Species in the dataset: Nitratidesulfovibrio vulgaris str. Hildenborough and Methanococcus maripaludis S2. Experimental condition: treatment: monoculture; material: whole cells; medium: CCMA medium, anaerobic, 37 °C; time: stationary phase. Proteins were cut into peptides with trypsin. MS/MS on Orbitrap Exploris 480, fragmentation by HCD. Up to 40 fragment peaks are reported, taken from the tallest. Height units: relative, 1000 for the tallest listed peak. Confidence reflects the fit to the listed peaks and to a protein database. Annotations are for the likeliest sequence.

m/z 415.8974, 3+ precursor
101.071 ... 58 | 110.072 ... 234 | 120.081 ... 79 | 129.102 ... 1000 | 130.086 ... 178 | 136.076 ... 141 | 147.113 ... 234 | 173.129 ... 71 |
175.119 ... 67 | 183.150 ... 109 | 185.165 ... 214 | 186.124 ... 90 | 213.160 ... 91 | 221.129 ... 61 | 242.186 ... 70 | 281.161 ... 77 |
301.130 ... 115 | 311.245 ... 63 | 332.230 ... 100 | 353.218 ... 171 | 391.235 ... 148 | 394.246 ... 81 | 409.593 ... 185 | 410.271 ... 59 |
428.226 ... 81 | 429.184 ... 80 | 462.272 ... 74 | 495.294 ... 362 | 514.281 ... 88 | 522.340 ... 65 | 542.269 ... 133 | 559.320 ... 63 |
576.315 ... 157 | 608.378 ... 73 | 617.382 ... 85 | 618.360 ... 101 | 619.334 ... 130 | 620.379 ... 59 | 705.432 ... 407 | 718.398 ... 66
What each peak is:
- 147.113: y1
- 391.235: y3
- 462.272: y4
- 576.315: y5
- 301.130: b2
- 429.184: b4
- 542.269: b5
- 428.226: b8(2+)
- 129.102: y1-H2O
- 130.086: y1-NH3
- 514.281: a5
- 110.072: imm. H
- 120.081: imm. F
- 136.076: imm. Y
Top hit: HYAGLKNAPFK
Match confidence: very high, 99%
Other candidates: n/a
Molecular formula: C59H88N16O14; Error: +3.0 ppm; Share of listed intensity explained: 48%; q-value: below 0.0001; Precursor neutral mass: 1244.670 Da; Order not fixed by the main ion series: H1-Y2, A3-G4, P9-F10
Probably mixed in: QGILKPIYGKK (3+, m/z 415.60): y3 332.230, y4 495.294, y5 608.378, y6 705.432